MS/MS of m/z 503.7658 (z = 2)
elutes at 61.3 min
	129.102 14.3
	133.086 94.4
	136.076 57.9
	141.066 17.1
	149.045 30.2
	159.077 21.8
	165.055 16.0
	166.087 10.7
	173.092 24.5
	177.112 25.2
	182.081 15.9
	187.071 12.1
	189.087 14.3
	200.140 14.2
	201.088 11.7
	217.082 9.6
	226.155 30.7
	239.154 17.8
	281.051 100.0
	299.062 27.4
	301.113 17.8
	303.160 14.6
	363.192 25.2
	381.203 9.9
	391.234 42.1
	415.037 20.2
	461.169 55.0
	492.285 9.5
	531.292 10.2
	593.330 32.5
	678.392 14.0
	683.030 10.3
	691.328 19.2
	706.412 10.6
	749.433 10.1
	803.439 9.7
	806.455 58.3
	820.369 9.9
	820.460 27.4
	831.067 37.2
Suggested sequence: GENITTPKF
Probability correct: 99%
Calculated mass: 1005.5131 Da | Precursor error: +3.9 ppm | Share of listed intensity explained: 19% | Bonds covered: 6 of 8 | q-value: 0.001 | From protein: Guanylyl cyclase C (GUCY2C, P25092) | Residues: 343-351
Fragment assignments:
a2: 159.077
y1: 166.087
b2: 187.071
b3: 301.113
y3: 391.234
y4: 492.285
y5: 593.330
y6: 706.412
y7-NH3: 803.439
y7: 820.460

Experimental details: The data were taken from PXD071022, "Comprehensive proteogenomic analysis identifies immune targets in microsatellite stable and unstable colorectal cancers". In terms of species, the sample is from Homo sapiens. Experimental condition: material: primary tumor tissue (sigmoid colon); clinical group: colon adenocarcinoma; extract: HLA class I peptides (W6/32 immunoprecipitation). Note that the peptides were measured with no protease digestion. The instrument used was Orbitrap Ascend.